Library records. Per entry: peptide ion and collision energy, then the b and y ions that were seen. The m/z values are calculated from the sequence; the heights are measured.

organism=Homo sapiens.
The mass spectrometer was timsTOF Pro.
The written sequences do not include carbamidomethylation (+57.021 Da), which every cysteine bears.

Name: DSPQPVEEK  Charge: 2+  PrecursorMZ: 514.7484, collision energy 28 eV
276.155	33	y(2)+
405.198	50	y(3)+
428.178	29	b(4)+
504.266	20	y(4)+
525.230	43	b(5)+
601.319	100	y(5)+
729.378	19	y(6)+
826.430	29	y(7)+

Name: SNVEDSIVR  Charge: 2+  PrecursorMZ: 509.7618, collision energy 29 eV
387.271	24	y(3)+
474.303	34	y(4)+
589.330	65	y(5)+
718.373	100	y(6)+
745.336	34	b(7)+
817.441	69	y(7)+

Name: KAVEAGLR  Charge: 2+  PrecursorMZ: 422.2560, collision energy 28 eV
416.262	35	y(4)+
545.304	70	y(5)+
556.309	25	b(6)+
644.373	38	y(6)+
715.410	100	y(7)+

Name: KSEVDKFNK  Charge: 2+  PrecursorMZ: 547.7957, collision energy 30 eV
261.156	100	y(2)+
345.177	70	b(3)+
408.224	69	y(3)+
536.319	62	y(4)+
559.272	52	b(5)+
651.346	62	y(5)+
687.367	73	b(6)+
879.457	60	y(7)+
948.479	48	b(8)+
966.489	15	y(8)+

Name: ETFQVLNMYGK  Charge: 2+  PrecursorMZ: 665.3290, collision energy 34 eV
367.198	48	y(3)+
498.238	52	y(4)+
605.293	44	b(5)+
612.281	51	y(5)+
725.365	100	y(6)+
824.433	33	y(7)+
952.492	31	y(8)+
1099.560	26	y(9)+
1200.608	38	y(10)+

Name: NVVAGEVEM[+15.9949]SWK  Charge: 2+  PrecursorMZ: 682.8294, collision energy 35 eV
313.187	91	b(3)+
420.224	80	y(3)+
696.302	100	y(5)+
795.371	68	y(6)+
981.435	84	y(8)+
1052.472	67	y(9)+

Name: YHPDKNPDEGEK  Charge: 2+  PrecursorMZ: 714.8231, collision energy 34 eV
301.130	100	b(2)+
462.219	69	y(4)+
674.299	50	y(6)+
788.342	52	y(7)+
916.437	29	y(8)+
967.427	10	b(8)+
1128.517	37	y(10)+

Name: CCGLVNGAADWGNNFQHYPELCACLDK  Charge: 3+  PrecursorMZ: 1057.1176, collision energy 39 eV
378.090	96	b(3)+
491.174	42	b(4)+
535.254	32	y(4)+
590.242	59	b(5)+
606.292	25	y(5)+
704.285	44	b(6)+
761.307	49	b(7)+
832.344	53	b(8)+
897.901	100	y(14)++
951.394	55	b(17)++
983.433	46	y(16)++
1018.408	34	b(10)+
1076.472	34	y(17)++
1081.452	41	b(19)++
1105.502	47	y(9)+
1169.504	47	y(19)++
1204.487	43	b(11)+
1205.023	66	y(20)++
1233.534	63	y(21)++
1282.531	61	b(22)++
1290.555	42	y(22)++
1340.089	40	y(23)++
1425.142	48	y(25)++

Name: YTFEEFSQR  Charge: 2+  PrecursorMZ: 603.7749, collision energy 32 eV
390.210	38	y(3)+
412.187	28	b(3)+
537.278	100	y(4)+
541.229	26	b(4)+
666.321	69	y(5)+
795.363	58	y(6)+
942.432	71	y(7)+
1043.479	35	y(8)+

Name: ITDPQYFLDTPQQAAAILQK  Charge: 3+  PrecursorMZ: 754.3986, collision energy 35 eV
501.340	100	y(4)+
534.314	23	y(10)++
555.277	42	b(5)+
572.377	85	y(5)+
643.414	68	y(6)+
714.451	38	y(7)+
718.341	22	b(6)+
842.509	64	y(8)+
865.409	49	b(7)+
970.568	67	y(9)+
978.493	58	b(8)+
1067.621	57	y(10)+
1093.520	63	b(9)+
1194.568	62	b(10)+
1283.695	60	y(12)+

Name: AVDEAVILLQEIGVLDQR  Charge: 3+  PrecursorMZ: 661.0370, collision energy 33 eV
303.178	100	y(2)+
486.219	45	b(5)+
531.289	46	y(4)+
642.370	72	y(11)++
687.378	94	y(6)+
698.372	67	b(7)+
800.462	73	y(7)+
811.456	67	b(8)+
924.540	70	b(9)+
929.505	72	y(8)+

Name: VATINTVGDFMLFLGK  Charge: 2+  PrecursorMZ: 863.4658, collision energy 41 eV
272.160	74	b(3)+
385.245	35	b(4)+
464.287	52	y(4)+
577.371	84	y(5)+
600.335	65	b(6)+
699.404	84	b(7)+
708.411	100	y(6)+
970.507	54	y(8)+
1027.528	75	y(9)+
1126.597	95	y(10)+

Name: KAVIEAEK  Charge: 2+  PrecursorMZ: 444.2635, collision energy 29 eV
347.193	52	y(3)+
412.292	40	b(4)+
476.235	61	y(4)+
589.319	45	y(5)+
612.372	64	b(6)+
688.388	100	y(6)+
741.414	32	b(7)+
759.425	87	y(7)+